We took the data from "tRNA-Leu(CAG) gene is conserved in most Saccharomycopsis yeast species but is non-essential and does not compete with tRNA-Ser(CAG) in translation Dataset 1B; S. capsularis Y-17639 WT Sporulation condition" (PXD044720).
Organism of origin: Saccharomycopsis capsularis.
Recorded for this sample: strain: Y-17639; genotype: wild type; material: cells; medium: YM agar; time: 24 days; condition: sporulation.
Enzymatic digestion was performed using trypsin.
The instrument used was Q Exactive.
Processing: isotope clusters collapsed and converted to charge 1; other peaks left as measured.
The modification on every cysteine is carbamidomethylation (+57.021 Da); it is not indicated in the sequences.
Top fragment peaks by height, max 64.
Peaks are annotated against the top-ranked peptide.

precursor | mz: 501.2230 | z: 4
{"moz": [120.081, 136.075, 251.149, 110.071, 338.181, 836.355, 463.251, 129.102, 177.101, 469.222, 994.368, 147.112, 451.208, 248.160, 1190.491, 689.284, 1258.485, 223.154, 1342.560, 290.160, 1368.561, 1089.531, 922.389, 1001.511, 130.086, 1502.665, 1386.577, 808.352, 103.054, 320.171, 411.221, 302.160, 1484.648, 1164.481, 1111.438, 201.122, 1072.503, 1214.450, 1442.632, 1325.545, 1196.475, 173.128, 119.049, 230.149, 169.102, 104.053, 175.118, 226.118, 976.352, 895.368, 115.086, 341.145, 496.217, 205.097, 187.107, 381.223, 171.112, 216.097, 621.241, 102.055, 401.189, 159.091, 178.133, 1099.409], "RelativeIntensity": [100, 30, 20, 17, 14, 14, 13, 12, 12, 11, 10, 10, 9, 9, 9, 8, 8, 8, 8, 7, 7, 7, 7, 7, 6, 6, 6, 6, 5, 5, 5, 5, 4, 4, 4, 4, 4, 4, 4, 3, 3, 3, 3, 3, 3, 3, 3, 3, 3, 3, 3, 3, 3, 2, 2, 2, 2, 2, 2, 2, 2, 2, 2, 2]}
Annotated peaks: y1 +K = 147.112, y2 +T = 248.160, y3 +Y = 411.221, y11 = 1386.577, b2 +HL = 251.149, b3 +S = 338.181, b4 +M = 469.222, b8 = 994.368, y1-H2O = 129.102, y1-NH3 = 130.086, y2-H2O = 230.149, y11-H2O = 1368.561, b3-H2O = 320.171, b4-H2O = 451.208, b8-H2O = 976.352, b10-H2O = 1190.491, a2 = 223.154, internal LS-CO = 173.128, internal LS = 201.122, internal PQ = 226.118, imm(M) = 104.053, imm(H) = 110.071, imm(F) = 120.081, imm(Y) = 136.075
Proposed peptide: HLSMFPQDLTYGYYTK with a calcium ion in place of two protons (+37.947 Da) (unlocalised)
Estimated probability: 0.90
Other contenders: none in contention